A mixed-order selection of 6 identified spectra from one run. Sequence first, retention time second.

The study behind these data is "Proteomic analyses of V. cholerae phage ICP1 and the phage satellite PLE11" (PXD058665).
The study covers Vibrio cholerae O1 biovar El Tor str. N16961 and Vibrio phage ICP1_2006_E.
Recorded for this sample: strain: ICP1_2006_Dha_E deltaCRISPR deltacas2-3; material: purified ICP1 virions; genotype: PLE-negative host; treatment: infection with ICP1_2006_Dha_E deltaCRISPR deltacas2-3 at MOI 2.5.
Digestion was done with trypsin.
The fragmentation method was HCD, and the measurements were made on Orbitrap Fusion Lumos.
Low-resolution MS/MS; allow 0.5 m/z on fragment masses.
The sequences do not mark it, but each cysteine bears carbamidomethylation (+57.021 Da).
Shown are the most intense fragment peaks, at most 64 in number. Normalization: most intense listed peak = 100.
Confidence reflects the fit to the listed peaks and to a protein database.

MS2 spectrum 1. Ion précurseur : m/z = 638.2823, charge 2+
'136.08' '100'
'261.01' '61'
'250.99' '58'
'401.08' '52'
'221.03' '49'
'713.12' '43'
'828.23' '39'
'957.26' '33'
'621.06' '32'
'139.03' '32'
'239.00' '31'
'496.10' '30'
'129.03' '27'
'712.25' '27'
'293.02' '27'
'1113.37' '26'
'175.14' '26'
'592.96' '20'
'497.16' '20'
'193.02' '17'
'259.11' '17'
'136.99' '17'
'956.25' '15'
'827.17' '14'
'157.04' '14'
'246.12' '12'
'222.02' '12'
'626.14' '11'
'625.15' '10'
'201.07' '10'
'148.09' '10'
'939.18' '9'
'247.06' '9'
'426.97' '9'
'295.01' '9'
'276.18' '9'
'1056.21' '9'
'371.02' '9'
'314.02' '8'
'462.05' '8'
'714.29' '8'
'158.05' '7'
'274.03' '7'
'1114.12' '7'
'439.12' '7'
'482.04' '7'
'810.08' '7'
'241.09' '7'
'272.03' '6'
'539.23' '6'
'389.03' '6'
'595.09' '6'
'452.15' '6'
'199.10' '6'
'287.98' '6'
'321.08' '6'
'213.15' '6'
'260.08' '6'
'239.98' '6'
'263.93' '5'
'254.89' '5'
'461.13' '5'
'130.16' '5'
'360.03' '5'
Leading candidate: YGVEDSEGYTR
How sure: near certain
Could also be: nothing close
Fragment assignments:
| m/z | ion |
|---|---|
| 157.04 | y1-H2O |
| 175.14 | y1 |
| 193.02 | a2 |
| 221.03 | b2 |
| 259.11 | y2-NH3 |
| 276.18 | y2 |
| 439.12 | y3 |
| 496.10 | y4 |
| 625.15 | y5 |
| 712.25 | y6 |
| 827.17 | y7 |
| 939.18 | y8-NH3 |
| 956.25 | y8 |
Elution time: 43.1 minutes

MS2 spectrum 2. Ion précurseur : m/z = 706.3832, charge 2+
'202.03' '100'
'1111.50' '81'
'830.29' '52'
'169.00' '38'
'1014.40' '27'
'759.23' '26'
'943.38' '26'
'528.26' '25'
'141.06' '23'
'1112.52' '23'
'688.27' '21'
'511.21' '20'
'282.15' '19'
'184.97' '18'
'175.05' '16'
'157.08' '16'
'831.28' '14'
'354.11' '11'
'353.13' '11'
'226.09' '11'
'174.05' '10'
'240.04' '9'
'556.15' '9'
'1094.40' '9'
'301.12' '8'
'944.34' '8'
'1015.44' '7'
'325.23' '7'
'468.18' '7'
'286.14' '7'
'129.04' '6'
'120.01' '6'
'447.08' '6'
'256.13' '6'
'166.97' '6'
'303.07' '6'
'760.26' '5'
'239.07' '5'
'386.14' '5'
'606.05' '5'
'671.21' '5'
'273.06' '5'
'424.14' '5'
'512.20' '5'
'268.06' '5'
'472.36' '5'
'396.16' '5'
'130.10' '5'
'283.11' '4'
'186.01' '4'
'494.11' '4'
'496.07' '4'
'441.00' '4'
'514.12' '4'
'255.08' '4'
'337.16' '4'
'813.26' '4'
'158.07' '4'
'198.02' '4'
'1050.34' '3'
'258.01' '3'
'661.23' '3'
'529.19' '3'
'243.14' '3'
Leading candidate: SNVPALAACPQKR
How sure: near certain
Could also be: nothing close
Fragment assignments:
| m/z | ion |
|---|---|
| 157.08 | y1-H2O |
| 174.05 | a2 |
| 175.05 | y1 |
| 184.97 | b2-NH3 |
| 202.03 | b2 |
| 273.06 | a3 |
| 286.14 | y2-NH3 |
| 301.12 | b3 |
| 303.07 | y2 |
| 472.36 | y8++ |
| 511.21 | y4-NH3 |
| 512.20 | y4-NH3 M+1 |
| 528.26 | y4 |
| 529.19 | y4 M+1 |
| 556.15 | y10++ |
| 671.21 | y5-NH3 |
| 688.27 | y5 |
| 759.23 | y6 |
| 760.26 | y6 M+1 |
| 813.26 | y7-NH3 |
| 830.29 | y7 |
| 831.28 | y7 M+1 |
| 943.38 | y8 |
| 944.34 | y8 M+1 |
| 1014.40 | y9 |
| 1015.44 | y9 M+1 |
| 1094.40 | y10-NH3 |
| 1111.50 | y10 |
| 1112.52 | y10 M+1 |
Elution time: 43.8 minutes

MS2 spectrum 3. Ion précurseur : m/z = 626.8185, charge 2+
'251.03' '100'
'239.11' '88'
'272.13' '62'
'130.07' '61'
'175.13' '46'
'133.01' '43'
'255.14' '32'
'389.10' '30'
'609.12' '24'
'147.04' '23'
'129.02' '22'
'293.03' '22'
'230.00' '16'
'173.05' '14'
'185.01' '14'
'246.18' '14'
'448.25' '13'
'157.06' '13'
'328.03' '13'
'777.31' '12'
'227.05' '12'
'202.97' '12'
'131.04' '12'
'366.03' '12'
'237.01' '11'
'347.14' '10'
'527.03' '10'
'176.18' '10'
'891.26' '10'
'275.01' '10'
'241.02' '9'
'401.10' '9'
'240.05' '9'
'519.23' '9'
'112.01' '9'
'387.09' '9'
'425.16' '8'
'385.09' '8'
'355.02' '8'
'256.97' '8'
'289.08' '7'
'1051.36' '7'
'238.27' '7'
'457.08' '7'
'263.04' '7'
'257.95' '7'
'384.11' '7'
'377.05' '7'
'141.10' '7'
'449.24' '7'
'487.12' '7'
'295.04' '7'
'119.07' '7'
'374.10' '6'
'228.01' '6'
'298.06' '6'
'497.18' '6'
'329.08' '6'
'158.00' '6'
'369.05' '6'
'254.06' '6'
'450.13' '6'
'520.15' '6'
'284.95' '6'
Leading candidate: TTCNGSLATTVK
How sure: near certain
Could also be: nothing close
Fragment assignments:
| m/z | ion |
|---|---|
| 129.02 | y1-H2O |
| 130.07 | y1-NH3 |
| 147.04 | y1 |
| 175.13 | a2 |
| 185.01 | b2-H2O |
| 202.97 | b2 |
| 246.18 | y2 |
| 347.14 | y3 |
| 389.10 | y8++ |
| 448.25 | y4 |
| 519.23 | y5 |
| 777.31 | a8 |
Elution time: 36.6 minutes

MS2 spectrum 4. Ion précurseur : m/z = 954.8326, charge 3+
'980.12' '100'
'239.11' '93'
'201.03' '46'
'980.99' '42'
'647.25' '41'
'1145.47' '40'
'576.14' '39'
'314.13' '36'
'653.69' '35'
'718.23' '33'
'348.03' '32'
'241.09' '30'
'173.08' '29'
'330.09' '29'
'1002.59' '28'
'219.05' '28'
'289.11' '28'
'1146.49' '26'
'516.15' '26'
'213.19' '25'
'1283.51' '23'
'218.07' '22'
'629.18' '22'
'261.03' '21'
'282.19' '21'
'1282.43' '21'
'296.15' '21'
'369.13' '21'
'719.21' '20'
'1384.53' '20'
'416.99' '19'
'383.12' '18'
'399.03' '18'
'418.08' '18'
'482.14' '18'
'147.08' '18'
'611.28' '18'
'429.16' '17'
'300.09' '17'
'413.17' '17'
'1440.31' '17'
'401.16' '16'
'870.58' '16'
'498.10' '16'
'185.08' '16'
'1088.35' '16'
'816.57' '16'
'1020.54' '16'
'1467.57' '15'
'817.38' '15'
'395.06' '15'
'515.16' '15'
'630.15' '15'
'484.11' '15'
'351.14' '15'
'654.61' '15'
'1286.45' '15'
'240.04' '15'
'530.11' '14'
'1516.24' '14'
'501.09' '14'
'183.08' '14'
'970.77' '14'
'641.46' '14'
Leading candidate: LSMESVLVTVTATM(ox)THGSALVAAGTEAAK
How sure: very likely
Could also be: LSM(ox)ESVLVTVTATMTHGSALVAAGTEAAK [long shot]
The peaks do not settle the modification site.
Fragment assignments for the first candidate:
| m/z | ion |
|---|---|
| 147.08 | y1 |
| 173.08 | a2 |
| 183.08 | b2-H2O |
| 201.03 | b2 |
| 218.07 | y2 |
| 289.11 | y3 |
| 314.13 | b3-H2O |
| 401.16 | y4-NH3 |
| 501.09 | y5-H2O or y11++ |
| 530.11 | b5-H2O |
| 576.14 | y6 |
| 629.18 | b6-H2O or y7-H2O |
| 647.25 | y7 or b6 |
| 718.23 | y8 |
| 816.57 | y17++ |
| 817.38 | y9 |
| 1002.59 | y21++ |
| 1145.47 | y13 |
| 1146.49 | y13 M+1 |
Elution time: 116.8 minutes

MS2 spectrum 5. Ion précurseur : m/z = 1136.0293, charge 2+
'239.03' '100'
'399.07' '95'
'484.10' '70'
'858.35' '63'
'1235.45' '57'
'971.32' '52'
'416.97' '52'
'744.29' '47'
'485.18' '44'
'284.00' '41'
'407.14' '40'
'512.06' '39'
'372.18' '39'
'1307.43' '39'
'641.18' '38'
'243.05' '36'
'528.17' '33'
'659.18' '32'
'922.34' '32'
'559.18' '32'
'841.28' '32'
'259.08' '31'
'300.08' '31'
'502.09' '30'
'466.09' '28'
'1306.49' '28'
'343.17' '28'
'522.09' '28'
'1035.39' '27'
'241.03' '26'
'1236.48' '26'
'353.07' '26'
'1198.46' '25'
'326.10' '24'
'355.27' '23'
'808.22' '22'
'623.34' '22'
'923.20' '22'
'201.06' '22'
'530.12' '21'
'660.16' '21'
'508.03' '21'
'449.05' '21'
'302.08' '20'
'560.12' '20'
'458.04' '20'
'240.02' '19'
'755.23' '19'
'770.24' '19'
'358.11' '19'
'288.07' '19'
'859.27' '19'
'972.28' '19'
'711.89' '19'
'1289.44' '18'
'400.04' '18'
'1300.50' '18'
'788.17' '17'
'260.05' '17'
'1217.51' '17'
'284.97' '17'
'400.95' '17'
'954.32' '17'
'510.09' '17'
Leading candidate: EGDDIEELATYINGQTDM(ox)IK
How sure: near certain
Could also be: nothing close
Fragment assignments:
| m/z | ion |
|---|---|
| 284.00 | b3-H2O |
| 302.08 | b3 |
| 399.07 | b4-H2O |
| 400.04 | b4-H2O M+1 |
| 407.14 | y3 |
| 416.97 | b4 |
| 512.06 | b5-H2O |
| 522.09 | y4 |
| 530.12 | b5 |
| 623.34 | y5 |
| 641.18 | b6-H2O |
| 659.18 | b6 |
| 770.24 | b7-H2O |
| 788.17 | b7 |
| 808.22 | y7 |
| 922.34 | y8 |
| 923.20 | y8 M+1 |
| 954.32 | b9-H2O |
| 1035.39 | y9 |
| 1198.46 | y10 |
Elution time: 111.8 minutes

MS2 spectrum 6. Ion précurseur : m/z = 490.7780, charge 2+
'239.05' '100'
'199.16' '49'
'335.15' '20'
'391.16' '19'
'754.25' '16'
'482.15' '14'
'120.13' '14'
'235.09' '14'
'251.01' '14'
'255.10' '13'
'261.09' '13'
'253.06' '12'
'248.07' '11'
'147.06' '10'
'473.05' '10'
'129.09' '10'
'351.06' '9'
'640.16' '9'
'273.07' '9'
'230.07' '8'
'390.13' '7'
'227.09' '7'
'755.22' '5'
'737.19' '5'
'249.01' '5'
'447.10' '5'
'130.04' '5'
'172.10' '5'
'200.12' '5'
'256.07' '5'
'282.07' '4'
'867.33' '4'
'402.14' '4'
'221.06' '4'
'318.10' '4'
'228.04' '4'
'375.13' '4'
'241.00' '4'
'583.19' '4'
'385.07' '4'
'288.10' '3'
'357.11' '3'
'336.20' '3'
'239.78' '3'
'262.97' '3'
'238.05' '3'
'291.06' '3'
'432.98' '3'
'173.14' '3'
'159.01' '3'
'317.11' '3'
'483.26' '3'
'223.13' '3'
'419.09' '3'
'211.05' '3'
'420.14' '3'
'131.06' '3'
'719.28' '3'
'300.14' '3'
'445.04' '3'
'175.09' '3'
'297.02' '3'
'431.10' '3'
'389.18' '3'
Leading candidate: LLNGTFSTK
How sure: near certain
Could also be: nothing close
Fragment assignments:
| m/z | ion |
|---|---|
| 120.13 | Imm-F |
| 129.09 | y1-H2O |
| 147.06 | y1 |
| 199.16 | a2 |
| 227.09 | b2 |
| 230.07 | y2-H2O |
| 248.07 | y2 |
| 317.11 | y3-H2O |
| 318.10 | y3-NH3 |
| 335.15 | y3 |
| 583.19 | y5 |
| 640.16 | y6 |
| 754.25 | y7 |
| 755.22 | y7 M+1 |
| 867.33 | y8 |
Elution time: 51.9 minutes